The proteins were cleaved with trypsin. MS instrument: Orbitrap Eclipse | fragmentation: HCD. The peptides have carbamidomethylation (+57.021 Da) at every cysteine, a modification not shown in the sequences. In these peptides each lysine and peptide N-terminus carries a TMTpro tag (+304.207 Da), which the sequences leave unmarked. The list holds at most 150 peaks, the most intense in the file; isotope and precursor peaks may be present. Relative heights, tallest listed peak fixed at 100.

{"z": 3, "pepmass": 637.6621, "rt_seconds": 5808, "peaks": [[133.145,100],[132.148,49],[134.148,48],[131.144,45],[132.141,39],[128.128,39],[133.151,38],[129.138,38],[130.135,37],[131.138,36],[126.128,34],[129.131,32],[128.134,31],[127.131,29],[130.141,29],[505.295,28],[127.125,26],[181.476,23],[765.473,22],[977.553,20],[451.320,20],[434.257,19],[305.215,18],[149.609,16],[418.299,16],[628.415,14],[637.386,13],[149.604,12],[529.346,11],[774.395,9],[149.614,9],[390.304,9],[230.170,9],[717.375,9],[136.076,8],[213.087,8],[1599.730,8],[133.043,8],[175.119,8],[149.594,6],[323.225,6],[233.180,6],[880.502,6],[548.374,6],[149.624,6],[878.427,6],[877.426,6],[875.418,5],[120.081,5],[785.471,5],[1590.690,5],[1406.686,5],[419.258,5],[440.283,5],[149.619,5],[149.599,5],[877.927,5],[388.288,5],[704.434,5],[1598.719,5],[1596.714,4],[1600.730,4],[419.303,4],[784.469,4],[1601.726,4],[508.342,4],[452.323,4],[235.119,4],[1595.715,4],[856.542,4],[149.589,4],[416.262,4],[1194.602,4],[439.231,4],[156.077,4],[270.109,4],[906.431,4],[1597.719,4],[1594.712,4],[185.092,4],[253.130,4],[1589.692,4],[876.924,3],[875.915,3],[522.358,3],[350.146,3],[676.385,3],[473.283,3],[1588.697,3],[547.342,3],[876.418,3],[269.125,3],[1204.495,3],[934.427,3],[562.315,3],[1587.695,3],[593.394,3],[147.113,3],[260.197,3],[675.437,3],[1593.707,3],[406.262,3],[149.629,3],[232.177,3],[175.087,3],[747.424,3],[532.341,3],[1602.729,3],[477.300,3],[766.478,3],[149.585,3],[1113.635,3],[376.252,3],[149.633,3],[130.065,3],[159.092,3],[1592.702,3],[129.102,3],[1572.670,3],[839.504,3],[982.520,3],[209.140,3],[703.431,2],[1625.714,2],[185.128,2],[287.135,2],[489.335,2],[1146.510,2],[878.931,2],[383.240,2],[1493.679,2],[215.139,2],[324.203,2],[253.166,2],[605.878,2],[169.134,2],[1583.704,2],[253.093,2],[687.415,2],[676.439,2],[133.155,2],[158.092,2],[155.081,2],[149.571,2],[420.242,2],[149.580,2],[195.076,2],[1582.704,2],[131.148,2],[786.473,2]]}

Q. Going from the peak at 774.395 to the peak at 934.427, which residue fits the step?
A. Here the gap is 160.032, a match for cysteine (C) with carbamidomethylation with its residue mass of 160.031.

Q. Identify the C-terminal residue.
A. Glycine, written G.

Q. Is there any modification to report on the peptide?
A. No modifications to list.

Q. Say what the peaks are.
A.
| m/z | ion |
|---|---|
| 416.262 | y4 |
| 529.346 | y5 |
| 628.415 | y6 |
| 765.473 | y7 |
| 383.240 | y7++ |
| 880.502 | y8 |
| 977.553 | y9 |
| 1194.602 | y11 |
| 1406.686 | y13 |
| 434.257 | b1 |
| 505.295 | b2 |
| 717.375 | b4 |
| 774.395 | b5 |
| 934.427 | b6 |
| 1146.510 | b8 |
| 406.262 | a1 |
| 477.300 | a2 |
| 906.431 | a6 |
| 270.109 | internal PDG |
| 350.146 | internal PDH |
| 133.043 | imm(C(cam)) |
| 305.215 | intact tag |
| 126.128 | tag reporter |
| 127.125 | tag reporter |
| 127.131 | tag reporter |
| 128.128 | tag reporter |
| 128.134 | tag reporter |
| 129.131 | tag reporter |
| 129.138 | tag reporter |
| 130.135 | tag reporter |
| 130.141 | tag reporter |
| 131.138 | tag reporter |
| 131.144 | tag reporter |
| 131.148 | tag reporter |
| 132.141 | tag reporter |
| 132.148 | tag reporter |
| 133.145 | tag reporter |
| 133.151 | tag reporter |
| 133.155 | tag reporter |
| 134.148 | tag reporter |
| 766.478 | y7 isotope |

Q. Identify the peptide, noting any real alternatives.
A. EAPDGCPDHVLRALG, 0.99

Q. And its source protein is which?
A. Neurochondrin (NCDN, Q9UBB6, Homo sapiens), residues 93 to 107; number of other genes with the same peptide: 1.

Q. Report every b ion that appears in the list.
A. b1, b2, b4, b5, b6 and b8.

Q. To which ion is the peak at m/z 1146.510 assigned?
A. The ion b8 gives the peak at m/z 1146.510; it corresponds to the first 8 residues (EAPDGCPD), charge 1+.